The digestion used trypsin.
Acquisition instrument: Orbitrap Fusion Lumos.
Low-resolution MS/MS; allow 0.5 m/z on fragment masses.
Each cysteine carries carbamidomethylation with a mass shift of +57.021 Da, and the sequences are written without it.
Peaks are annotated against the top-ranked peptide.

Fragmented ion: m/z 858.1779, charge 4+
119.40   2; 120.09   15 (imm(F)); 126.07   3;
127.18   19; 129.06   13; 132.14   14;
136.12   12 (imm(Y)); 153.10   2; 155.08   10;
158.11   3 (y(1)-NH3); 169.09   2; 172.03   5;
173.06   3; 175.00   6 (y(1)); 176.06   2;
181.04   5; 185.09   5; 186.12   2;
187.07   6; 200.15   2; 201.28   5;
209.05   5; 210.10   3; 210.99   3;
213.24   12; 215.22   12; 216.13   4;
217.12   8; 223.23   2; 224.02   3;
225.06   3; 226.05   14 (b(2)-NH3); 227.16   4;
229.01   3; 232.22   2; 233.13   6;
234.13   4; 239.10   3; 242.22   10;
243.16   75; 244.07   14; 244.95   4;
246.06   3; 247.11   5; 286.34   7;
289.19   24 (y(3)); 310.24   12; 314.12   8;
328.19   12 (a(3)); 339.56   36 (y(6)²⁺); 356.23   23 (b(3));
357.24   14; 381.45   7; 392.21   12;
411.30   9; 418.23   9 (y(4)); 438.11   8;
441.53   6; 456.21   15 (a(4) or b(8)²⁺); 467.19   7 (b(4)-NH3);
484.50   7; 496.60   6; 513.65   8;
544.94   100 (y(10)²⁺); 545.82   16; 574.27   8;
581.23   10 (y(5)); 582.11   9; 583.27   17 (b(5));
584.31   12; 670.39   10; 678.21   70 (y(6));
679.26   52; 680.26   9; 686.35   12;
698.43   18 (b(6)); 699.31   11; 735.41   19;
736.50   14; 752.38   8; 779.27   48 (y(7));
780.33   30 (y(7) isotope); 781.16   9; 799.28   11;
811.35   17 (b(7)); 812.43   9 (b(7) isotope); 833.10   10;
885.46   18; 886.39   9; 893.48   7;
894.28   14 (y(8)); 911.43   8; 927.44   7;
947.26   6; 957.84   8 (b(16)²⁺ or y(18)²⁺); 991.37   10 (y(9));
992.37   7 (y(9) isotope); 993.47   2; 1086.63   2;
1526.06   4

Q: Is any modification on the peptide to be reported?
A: No, there is none to report.

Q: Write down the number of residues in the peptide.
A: Its length is 31 residues.

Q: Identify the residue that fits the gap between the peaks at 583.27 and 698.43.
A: For a gap of 115.16, the match is aspartate (D), with residue mass 115.03.

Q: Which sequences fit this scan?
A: NQIKVDLVDENFTELRGEIAGPPDTPYEGGR, 99%

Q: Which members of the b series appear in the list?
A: b3, b5, b6 and b7.

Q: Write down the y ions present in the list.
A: y1, y3, y4, y5, y6, y7, y8, y9 and y10.